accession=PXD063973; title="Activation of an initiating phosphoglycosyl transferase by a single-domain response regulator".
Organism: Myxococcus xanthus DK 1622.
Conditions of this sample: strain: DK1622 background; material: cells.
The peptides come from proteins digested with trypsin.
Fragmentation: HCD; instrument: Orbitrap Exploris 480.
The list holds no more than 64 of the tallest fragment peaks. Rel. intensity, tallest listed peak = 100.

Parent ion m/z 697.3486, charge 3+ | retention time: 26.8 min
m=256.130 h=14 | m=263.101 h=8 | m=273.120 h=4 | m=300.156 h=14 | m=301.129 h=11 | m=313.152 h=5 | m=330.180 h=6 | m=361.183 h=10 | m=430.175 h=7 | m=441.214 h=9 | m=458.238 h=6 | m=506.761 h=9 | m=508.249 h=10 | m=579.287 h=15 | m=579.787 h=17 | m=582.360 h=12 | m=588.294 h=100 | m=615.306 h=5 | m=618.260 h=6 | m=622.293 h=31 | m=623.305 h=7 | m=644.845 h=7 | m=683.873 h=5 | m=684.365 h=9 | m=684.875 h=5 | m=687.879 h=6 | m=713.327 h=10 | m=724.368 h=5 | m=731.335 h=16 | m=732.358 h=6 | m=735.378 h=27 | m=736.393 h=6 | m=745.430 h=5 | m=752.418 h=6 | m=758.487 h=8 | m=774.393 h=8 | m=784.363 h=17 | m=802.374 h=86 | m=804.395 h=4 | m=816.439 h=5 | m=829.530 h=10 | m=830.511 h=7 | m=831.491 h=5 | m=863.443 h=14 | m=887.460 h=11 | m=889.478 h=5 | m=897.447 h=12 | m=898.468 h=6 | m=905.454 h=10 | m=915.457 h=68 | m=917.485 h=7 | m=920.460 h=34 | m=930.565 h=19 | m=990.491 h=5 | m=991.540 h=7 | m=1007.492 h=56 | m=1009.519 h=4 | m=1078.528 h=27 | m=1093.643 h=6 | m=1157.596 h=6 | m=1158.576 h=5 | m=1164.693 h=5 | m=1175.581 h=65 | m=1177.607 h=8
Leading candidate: YHETSLALPASGQLNFGER [99%]
Error: +0.5 ppm
Share of listed intensity explained: 72%
Bond coverage: 13 of 18
From protein: Lipoprotein (MXAN_0522, Q1DEY2)
Species: Myxococcus xanthus
Peak assignments: 256.130 -> int(PAS); 273.120 -> int(SGQ); 301.129 -> b2; 313.152 -> int(PASG); 361.183 -> y3; 430.175 -> b3; 458.238 -> b8^2+; 506.761 -> b9^2+; 508.249 -> y4; 579.287 -> y11-18^2+; 579.787 -> y11-17^2+; 588.294 -> y11^2+; 622.293 -> y5; 713.327 -> b6-18; 731.335 -> b6; 735.378 -> y6; 784.363 -> b7-18; 802.374 -> b7; 863.443 -> y7; 887.460 -> a8; 897.447 -> b8-18; 915.457 -> b8; 920.460 -> y8; 1007.492 -> y9; 1078.528 -> y10; 1175.581 -> y11